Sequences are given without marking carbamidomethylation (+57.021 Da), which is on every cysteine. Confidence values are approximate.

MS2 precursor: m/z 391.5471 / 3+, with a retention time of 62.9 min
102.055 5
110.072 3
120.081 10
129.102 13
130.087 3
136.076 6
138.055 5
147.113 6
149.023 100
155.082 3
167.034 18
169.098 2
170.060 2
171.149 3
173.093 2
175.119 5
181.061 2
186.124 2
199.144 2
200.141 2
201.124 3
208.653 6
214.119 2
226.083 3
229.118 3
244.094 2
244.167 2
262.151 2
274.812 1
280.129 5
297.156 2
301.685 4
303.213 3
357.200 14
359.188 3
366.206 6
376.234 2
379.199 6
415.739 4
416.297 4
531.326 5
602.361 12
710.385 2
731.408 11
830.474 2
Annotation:
| m/z | ion |
|---|---|
| 175.12 | y1 +R |
| 303.21 | y2 +K |
| 416.30 | y3 +L |
| 208.65 | y3^2 |
| 531.33 | y4 +D |
| 602.36 | y5 +A |
| 301.69 | y5^2 |
| 731.41 | y6 +E |
| 366.21 | y6^2 |
| 830.47 | y7 +V |
| 415.74 | y7^2 |
| 244.09 | b2 +EN |
| 200.14 | y3-NH3^2 |
| 357.20 | y6-H2O^2 |
| 226.08 | b2-H2O |
| 102.06 | a1 |
Top candidate: ENVVEADLKR, very high
Molecular formula: C49H85N15O18
Monoisotopic mass: 1171.6197 Da
Cleavages seen: 8 of 9
From protein: Cytochrome b-c1 complex subunit 2, mitochondrial (QCR2, P07257)
Residues: 190-199
Organism: Saccharomyces cerevisiae
Precursor neutral mass: 1171.619 Da
Peptide ends: one end was not made by the enzyme

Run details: Species of origin: Saccharomyces cerevisiae. Peptides were produced with trypsin as the protease. Tandem mass spectra were obtained on Orbitrap Exploris 480.